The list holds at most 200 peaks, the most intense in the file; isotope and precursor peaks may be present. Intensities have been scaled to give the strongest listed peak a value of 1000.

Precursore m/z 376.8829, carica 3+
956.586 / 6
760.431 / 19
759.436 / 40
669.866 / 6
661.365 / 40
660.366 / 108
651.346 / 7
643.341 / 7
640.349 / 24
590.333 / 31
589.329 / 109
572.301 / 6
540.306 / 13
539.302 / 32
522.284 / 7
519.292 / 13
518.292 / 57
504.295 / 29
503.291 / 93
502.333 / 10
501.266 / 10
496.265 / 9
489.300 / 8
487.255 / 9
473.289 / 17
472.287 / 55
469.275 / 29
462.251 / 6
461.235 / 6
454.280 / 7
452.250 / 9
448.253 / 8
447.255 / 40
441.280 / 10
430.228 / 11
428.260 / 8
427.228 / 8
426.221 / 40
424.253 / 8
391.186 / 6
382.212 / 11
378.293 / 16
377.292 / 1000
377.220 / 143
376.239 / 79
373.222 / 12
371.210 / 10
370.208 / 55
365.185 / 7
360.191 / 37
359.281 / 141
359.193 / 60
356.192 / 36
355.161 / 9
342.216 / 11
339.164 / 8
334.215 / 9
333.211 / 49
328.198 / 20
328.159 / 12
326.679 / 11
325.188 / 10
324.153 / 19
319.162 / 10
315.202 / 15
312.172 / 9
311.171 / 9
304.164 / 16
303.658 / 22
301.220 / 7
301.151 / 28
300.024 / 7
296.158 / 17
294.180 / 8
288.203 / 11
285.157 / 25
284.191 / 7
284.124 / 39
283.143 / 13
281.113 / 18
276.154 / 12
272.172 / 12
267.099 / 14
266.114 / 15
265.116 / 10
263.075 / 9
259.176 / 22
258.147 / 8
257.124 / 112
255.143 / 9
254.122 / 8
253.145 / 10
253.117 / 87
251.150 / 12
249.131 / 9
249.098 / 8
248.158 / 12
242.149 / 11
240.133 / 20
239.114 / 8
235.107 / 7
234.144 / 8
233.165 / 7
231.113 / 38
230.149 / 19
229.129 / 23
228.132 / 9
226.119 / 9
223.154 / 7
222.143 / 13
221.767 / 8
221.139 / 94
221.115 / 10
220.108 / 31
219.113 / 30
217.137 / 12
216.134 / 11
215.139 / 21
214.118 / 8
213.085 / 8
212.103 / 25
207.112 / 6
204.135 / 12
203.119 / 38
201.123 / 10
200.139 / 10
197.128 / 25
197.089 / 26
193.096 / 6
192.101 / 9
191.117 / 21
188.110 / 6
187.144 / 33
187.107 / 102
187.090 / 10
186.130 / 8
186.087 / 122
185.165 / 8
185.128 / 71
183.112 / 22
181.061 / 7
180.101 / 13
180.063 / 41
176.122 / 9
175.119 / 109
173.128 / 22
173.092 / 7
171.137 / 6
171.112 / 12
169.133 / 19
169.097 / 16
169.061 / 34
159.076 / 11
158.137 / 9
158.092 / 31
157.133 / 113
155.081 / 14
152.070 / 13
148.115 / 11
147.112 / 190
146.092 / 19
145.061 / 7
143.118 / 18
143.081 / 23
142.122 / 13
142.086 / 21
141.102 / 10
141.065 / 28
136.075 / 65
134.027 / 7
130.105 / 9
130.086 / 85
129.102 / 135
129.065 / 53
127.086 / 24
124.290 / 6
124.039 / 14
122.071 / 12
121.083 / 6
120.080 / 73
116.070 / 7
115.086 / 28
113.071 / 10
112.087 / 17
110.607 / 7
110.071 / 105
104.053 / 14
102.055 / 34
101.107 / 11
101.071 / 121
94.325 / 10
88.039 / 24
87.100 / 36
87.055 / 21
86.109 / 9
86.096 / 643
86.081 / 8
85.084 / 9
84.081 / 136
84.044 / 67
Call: IAGQVAAANK(+58.01)K - 0.75
Precursor neutral mass: 1127.627 Da
Interpreted peaks:
- 86.096: immonium L/I
- 147.112: y1
- 84.081: immonium K-NH3
- 129.102: y1-H2O
- 101.071: immonium Q
- 157.133: a2
- 257.124: internal-AGQ
- 589.329: y5
- 660.366: y6
- 130.086: y1-NH3
- 185.128: b2
- 84.044: immonium Q-NH3
- 518.292: y4
- 370.208: b4
- 333.211: y2
- 759.436: y7
- 447.255: y3
- 661.365: y6 13C
- 356.192: internal-AGQV
- 87.100: immonium L/I 13C
- 590.333: y5 13C
- 469.275: b5
- 285.157: internal-GQV
- 87.055: immonium N
- 315.202: y2-H2O
- 519.292: y4 13C
- 328.159: internal-AAAN
- 148.115: y1 13C
- 430.228: y3-NH3
- 242.149: b3
- 101.107: immonium K
- 371.210: b4 13C
- 501.266: y4-NH3
- 441.280: a5
- 158.137: a2 13C
- 130.105: y1-H2O 13C
- 85.084: immonium K-NH3 13C
- 452.250: b5-NH3
- 334.215: y2 13C
- 186.130: b2 13C
- 214.118: internal-AAA
- 643.341: y6-NH3
- 572.301: y5-NH3

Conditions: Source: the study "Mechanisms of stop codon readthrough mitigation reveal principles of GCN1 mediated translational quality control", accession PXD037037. Species in the dataset: Caenorhabditis elegans and Homo sapiens. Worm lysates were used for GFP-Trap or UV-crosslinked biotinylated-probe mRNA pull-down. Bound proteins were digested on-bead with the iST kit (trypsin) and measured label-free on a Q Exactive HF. Digestion was done with trypsin. How were the spectra acquired? On Q Exactive HF, using HCD.